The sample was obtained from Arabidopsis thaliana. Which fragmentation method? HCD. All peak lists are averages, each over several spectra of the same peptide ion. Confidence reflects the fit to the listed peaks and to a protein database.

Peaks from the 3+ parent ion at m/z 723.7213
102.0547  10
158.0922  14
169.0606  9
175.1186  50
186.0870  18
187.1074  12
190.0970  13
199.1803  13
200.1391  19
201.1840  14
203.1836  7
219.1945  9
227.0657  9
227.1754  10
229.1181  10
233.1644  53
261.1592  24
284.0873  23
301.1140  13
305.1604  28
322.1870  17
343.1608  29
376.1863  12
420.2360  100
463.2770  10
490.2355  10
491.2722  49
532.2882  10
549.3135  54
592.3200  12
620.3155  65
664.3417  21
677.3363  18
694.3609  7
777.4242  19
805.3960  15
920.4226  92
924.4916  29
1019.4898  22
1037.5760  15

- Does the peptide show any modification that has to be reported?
  Yes. Modification entry: an iTRAQ 8-plex tag on the N-terminus.

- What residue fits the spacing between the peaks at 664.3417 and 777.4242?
  The step is 113.0825; leucine or isoleucine (L/I) has residue mass 113.0841 and matches it.

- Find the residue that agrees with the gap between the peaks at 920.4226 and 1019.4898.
  Observed difference: 99.0672. Matching residue: valine (V). Residue mass: 99.0684.

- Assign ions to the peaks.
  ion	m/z
y1	175.1186
y2	322.1870
y4	549.3135
y5	664.3417
y6	777.4242
y7	924.4916
y8	1037.5760
b1	420.2360
b2	491.2722
b3	620.3155
b4	677.3363
b5	805.3960
b6	920.4226
b7	1019.4898
y1-NH3	158.0922
y2-NH3	305.1604
y4-NH3	532.2882
a2	463.2770
a3	592.3200
int GQ	186.0870
int LL-CO	199.1803
int LL	227.1754
int ID	229.1181
int LF-CO	233.1644
int LF	261.1592
int GQD	301.1140
int QDV	343.1608
int FID	376.1863
int FIDN	490.2355
E immonium	102.0547

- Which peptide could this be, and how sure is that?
  [+304.2054]-DAEGQDVLLFIDNIFR
Posterior probability: 0.99

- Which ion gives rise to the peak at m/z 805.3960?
  At m/z 805.3960: b5, corresponding to the first 5 residues (DAEGQ), charge 1+.

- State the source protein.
  ATP synthase subunit beta-1, mitochondrial (At5g08670, P83483), residues 322 to 337; the same sequence is also encoded elsewhere (other genes: 2).

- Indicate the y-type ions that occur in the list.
  y1, y2, y4, y5, y6, y7 and y8.

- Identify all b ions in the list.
  b1, b2, b3, b4, b5, b6 and b7.